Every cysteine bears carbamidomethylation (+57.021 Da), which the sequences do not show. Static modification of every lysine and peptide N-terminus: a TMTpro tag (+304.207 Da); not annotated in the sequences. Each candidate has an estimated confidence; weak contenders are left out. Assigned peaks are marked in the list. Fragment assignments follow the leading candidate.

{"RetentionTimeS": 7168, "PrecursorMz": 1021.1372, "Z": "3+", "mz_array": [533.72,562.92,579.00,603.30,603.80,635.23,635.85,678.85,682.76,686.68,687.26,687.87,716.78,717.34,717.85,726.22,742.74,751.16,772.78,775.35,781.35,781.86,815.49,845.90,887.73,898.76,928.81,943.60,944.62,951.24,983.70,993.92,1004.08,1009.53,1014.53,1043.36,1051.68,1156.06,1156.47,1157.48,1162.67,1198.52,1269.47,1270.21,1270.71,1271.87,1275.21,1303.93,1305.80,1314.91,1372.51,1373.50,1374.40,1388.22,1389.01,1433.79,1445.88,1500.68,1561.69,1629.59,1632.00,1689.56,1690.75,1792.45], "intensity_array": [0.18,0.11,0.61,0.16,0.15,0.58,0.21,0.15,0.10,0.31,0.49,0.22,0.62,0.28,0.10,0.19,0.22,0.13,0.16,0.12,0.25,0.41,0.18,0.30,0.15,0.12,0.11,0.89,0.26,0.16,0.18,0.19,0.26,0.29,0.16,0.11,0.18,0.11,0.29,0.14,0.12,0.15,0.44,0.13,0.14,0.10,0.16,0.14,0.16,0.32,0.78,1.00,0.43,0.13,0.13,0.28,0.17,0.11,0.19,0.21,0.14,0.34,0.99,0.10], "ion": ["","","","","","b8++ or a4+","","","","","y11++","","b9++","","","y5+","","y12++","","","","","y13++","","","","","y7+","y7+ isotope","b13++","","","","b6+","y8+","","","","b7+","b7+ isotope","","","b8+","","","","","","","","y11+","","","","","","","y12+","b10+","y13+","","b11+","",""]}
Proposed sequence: VDSGCWM[+15.9949]LYEQPNFAGCQYFLR
ID confidence: very strong
Formula: C131[13C]7H198N32[15N]2O39S3
Share of listed intensity explained: 39%
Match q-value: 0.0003
Measured neutral mass: 3060.390 Da

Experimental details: The sample was taken from Mus musculus. Half retinas extracted in methanol:acetonitrile:water, protein pellets resolubilized, reduced, alkylated, trypsin digested, C18 cleaned, TMTpro 16-plex labelled with pooled carrier; nanoLC 180 min on Orbitrap Eclipse with FAIMS, SPS MS3 real-time search, positive mode. Sample details: material: retina; mixed conditions: nine mouse strains at 4, 12 and 18 months, both sexes, plus pooled carrier channel. Digestion: trypsin. Fragmentation: CID; instrument: Orbitrap Eclipse. Fragment masses are of low resolution, good to about 0.5 m/z.